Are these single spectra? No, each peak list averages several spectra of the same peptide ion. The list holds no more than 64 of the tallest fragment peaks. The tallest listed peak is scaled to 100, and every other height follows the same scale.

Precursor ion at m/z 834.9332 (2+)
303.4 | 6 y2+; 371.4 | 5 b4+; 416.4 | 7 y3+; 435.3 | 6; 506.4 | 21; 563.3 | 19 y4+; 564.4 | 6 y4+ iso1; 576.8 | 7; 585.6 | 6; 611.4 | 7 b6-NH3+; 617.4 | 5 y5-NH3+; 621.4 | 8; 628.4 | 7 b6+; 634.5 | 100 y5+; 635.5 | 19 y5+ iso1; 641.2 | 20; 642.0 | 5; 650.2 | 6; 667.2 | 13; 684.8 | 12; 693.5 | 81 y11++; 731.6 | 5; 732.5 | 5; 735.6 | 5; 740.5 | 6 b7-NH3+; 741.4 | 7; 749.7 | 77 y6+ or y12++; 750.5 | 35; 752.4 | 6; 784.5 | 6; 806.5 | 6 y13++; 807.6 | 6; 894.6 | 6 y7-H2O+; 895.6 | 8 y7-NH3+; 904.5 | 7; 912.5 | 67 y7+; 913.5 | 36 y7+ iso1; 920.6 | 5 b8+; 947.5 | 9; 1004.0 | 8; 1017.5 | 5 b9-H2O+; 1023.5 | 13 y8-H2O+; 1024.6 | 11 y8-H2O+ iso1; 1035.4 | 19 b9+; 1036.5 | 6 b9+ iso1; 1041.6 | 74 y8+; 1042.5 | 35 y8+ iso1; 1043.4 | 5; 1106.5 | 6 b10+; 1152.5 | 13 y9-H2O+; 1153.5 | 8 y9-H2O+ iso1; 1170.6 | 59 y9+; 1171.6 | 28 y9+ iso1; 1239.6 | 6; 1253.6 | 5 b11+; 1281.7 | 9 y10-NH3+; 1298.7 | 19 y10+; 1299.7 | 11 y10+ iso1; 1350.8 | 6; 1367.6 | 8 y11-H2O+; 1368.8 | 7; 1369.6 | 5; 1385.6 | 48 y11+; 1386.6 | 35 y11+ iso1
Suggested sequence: GLISQEEYDAFIRK
Reliability: confident
Other possibilities: none in contention
PTMs: none; Molecular formula: C75H117N19O24; Monoisotopic mass: 1667.8519 Da; Cleavages seen: 11 of 13; Protein match: Probable 5-methyltetrahydropteroyltriglutamate--homocysteine methyltransferase (met26, Q9UT19); Location: 461-474

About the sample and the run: The sample originates from Schizosaccharomyces pombe. Precursor fragmentation: CID. Fragment tolerance: 0.5 m/z.